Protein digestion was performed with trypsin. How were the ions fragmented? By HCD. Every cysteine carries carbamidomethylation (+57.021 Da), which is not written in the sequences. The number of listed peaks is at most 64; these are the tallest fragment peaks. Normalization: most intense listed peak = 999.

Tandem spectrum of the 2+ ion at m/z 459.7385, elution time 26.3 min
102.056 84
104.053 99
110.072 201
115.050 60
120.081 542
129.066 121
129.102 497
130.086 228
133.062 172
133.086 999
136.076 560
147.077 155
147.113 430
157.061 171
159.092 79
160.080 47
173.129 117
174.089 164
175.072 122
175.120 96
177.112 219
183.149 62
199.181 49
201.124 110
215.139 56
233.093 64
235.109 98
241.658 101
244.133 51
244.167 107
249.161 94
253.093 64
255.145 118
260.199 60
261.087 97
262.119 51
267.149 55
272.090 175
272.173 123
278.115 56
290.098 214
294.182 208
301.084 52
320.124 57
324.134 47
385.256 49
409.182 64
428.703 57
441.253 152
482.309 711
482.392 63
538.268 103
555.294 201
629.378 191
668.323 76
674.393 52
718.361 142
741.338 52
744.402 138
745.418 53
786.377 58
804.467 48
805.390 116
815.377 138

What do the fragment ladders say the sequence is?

The precursor at m/z 459.7385 with charge 2+ has a neutral mass of 917.462 Da.

y series (read from the C-terminus; start 19.018, water plus a proton):
y1 175.120: +156.102 = R
y2 272.173: +97.053 = P
y3 385.256: +113.083 = L/I
y4 482.309: +97.053 = P
y5 629.378: +147.069 = F
y6 744.402: +115.024 = D
Delta mass, final y ion to intact peptide (MH+): 174.07 = a mass that would fit S + S

The b series is read from the N-terminus and starts from a proton (1.007):
b2 175.072: +174.065 = a mass that would fit S + S
b3 290.098: +115.026 = D

From these steps alone: [174.065]DFPLPR. Mass does not tell L from I, so L stands for either.

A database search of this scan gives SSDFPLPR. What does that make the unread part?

174.065 = SS (calculated 174.064)
Whole peptide: calculated 917.461 Da, measured 917.462.

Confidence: 0.99
Labelled peaks:
120.081: imm. F
147.077: a2
157.061: b2-H2O
175.072: b2
175.120: y1
241.658: y4²⁺
255.145: y2-NH3
272.090: b3-H2O
272.173: y2
290.098: b3
385.256: y3
482.309: y4
629.378: y5
744.402: y6
Likely interfering peptide: NSYNFFK/2 at m/z 460.22, with y1 147.113, y2 294.182, y3 441.253, y4 555.294, y5 718.361, y6 805.390